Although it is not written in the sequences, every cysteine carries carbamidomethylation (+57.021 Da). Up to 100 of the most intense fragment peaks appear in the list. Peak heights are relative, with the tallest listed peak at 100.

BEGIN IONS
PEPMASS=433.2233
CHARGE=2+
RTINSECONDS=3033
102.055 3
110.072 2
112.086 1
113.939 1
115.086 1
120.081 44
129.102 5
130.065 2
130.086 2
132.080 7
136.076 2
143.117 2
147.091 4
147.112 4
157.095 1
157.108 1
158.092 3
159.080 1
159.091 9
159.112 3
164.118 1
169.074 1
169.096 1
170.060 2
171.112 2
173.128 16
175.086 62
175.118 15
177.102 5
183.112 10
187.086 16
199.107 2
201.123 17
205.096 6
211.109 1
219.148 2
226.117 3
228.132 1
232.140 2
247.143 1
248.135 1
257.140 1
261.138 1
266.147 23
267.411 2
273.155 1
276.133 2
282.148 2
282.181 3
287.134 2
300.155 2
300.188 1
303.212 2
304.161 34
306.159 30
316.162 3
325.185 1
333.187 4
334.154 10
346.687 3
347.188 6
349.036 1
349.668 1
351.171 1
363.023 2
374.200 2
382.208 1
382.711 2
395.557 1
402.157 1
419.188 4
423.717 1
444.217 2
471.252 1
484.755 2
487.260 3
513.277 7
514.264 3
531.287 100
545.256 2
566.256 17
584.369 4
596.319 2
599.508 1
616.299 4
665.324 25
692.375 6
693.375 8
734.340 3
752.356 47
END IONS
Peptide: ISVFDER
Conf.: confident
Alternatives: n/a
Error: -2.4 ppm | Cleavages seen: 6 of 6 | Neutral mass: 864.432 Da
Fragment annotation: 102.055 imm E, 112.086 imm R-NH3, 120.081 imm F, 157.108 y1-H2O, 158.092 y1-NH3, 173.128 a2, 175.118 y1, 183.112 b2-H2O, 201.123 b2, 282.181 b3-H2O, 287.134 y2-NH3, 300.188 b3, 304.161 y2, 402.157 y3-NH3, 419.188 y3, 566.256 y4, 665.324 y5, 734.340 y6-H2O, 752.356 y6

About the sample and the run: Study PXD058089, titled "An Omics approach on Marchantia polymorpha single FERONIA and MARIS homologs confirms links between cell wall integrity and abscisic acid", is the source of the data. The sample was sourced from Marchantia polymorpha. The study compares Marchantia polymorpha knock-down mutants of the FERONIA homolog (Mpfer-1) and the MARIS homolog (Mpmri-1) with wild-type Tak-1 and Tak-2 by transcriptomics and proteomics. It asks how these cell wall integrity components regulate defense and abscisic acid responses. The sample: run type: fraction series; material: thallus with rhizoids; pooled conditions: Tak-1, Tak-2, Mpfer-1, Mpmri-1; extract: strong cation exchange fractionation; fraction: SCX fraction 8. The proteins were cleaved with trypsin. The peptide ions were fragmented by HCD; the mass spectrometer was Q Exactive Plus.